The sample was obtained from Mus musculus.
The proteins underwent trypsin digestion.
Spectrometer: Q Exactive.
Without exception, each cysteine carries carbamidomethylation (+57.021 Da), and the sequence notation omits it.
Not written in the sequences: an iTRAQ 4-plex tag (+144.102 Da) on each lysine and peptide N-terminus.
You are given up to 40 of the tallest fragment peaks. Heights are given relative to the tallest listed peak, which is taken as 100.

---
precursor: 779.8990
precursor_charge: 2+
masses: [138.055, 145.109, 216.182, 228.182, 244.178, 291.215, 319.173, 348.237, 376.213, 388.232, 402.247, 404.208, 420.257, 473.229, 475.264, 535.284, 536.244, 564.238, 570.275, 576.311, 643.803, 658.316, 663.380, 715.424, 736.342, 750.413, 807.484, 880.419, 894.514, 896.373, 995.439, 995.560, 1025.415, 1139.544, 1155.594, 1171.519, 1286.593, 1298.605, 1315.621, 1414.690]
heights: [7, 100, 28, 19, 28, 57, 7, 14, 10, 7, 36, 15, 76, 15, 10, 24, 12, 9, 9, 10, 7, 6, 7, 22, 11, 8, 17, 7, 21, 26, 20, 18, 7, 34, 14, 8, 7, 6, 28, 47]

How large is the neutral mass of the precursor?
Take the m/z, subtract 1.00728, multiply what remains by 2, and you get 1557.783 Da.

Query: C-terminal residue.
Lysine, i.e. K.

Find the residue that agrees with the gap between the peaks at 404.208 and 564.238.
Delta = 160.030; match: cysteine (C) with carbamidomethylation (residue mass 160.031).

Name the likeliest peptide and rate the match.
1) VCCTSKDEK (0.99)

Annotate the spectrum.
y1 = 291.215 | y2 = 420.257 | y3 = 535.284 | y4 = 807.484 | y5 = 894.514 | y6 = 995.560 | y7 = 1155.594 | y8 = 1315.621 | y8++ = 658.316 | b1 = 244.178 | b2 = 404.208 | b3 = 564.238 | b7 = 1139.544 | b7++ = 570.275 | y2-H2O = 402.247 | y8-NH3 = 1298.605 | a1 = 216.182 | a2 = 376.213 | a3 = 536.244 | int(KD) = 388.232 | int(SKD) = 475.264 | int(TSKD) = 576.311 | whole tag = 145.109

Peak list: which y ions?
y1, y2, y3, y4, y5, y6, y7 and y8.

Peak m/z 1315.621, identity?
That peak, m/z 1315.621, is y8: the last 8 residues (CCTSKDEK), charge 1+.